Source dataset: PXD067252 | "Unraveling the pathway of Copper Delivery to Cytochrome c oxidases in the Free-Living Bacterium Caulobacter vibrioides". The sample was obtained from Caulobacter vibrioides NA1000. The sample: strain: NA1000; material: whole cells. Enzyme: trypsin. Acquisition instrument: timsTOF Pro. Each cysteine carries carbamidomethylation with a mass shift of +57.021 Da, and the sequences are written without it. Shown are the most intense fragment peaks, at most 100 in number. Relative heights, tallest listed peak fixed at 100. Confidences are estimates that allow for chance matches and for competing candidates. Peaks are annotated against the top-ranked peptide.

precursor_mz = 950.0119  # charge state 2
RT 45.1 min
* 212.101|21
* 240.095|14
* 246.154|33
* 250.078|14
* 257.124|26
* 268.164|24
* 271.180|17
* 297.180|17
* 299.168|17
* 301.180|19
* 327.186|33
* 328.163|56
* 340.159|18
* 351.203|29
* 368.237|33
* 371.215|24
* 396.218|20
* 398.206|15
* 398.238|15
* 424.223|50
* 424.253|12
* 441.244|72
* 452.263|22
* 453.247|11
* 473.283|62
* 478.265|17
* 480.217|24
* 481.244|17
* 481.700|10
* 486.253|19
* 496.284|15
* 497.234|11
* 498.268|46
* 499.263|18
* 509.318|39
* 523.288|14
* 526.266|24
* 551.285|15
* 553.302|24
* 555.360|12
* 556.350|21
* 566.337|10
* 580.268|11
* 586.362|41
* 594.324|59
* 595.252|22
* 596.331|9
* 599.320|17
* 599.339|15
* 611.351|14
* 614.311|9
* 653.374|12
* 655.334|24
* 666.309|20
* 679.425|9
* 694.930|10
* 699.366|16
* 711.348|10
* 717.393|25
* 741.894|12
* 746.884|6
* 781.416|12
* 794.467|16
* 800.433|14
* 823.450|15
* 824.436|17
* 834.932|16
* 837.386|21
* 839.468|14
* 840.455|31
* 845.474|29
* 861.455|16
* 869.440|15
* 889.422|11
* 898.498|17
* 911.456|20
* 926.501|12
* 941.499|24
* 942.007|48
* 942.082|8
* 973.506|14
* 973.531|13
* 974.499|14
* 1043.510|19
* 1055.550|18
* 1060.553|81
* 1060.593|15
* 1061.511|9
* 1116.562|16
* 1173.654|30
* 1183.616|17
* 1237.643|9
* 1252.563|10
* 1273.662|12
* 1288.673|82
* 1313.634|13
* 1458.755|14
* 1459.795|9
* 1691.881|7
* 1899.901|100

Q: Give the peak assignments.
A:
m/z 1288.673: y11
m/z 1060.553: y9
m/z 441.244: b5
m/z 473.283: y4
m/z 594.324: b7-NH3
m/z 328.163: b4
m/z 424.223: b5-NH3
m/z 942.007: precursor-NH3^2+ M+1
m/z 498.268: b6
m/z 586.362: y5
m/z 246.154: y2
m/z 1173.654: y10
m/z 845.474: y7
m/z 257.124: b3
m/z 941.499: precursor-NH3^2+
m/z 1043.510: y9-NH3
m/z 481.244: b6-NH3
m/z 898.498: a10
m/z 1458.755: y13
m/z 240.095: b3-NH3
m/z 611.351: b7
m/z 839.468: b9
m/z 973.531: y8
m/z 1313.634: b13
m/z 926.501: b10

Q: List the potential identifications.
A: AANALGLDLSQQMLNIAR (0.99)

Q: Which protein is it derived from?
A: ArsR family/SAM-dependent transcriptional regulator (CCNA_02225, A0A0H3C9V6), residues 174 to 191.

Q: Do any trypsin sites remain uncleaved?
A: None.

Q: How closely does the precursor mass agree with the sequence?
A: Calculated m/z 950.0095 implies an error of +2.6 ppm.

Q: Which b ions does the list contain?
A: b3, b4, b5, b6, b7, b9, b10 and b13.